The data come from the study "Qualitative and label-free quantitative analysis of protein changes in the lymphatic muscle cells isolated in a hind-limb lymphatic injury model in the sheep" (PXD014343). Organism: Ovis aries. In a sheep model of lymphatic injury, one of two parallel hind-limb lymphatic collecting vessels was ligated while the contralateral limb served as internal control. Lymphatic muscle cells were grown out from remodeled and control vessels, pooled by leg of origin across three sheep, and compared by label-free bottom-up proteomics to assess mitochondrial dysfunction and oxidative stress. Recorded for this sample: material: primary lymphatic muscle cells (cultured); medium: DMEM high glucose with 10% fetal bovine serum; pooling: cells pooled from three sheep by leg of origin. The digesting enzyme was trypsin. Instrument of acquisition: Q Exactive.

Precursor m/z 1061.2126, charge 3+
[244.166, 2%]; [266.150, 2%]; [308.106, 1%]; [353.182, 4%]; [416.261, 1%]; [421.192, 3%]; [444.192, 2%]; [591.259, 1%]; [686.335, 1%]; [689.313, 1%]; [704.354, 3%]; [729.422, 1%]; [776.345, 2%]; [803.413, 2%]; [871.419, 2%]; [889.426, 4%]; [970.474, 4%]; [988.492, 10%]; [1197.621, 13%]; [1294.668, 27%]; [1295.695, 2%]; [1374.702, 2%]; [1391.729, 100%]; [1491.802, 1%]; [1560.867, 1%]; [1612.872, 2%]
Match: VLSSSGSEAAVPSVC(cam)FLVPPPNQEALEAVAR 60%
Neutral mass: 3180.616 Da
Marked peaks: 308.106 = int. C(cam)F; 416.261 = y4; 421.192 = int. C(cam)FL; 444.192 = int. PSVC(cam); 591.259 = int. PSVC(cam)F; 729.422 = y7; 871.419 = b10-H2O; 889.426 = b10; 970.474 = b11-H2O; 988.492 = b11; 1197.621 = y11; 1294.668 = y12; 1374.702 = y13-NH3; 1391.729 = y13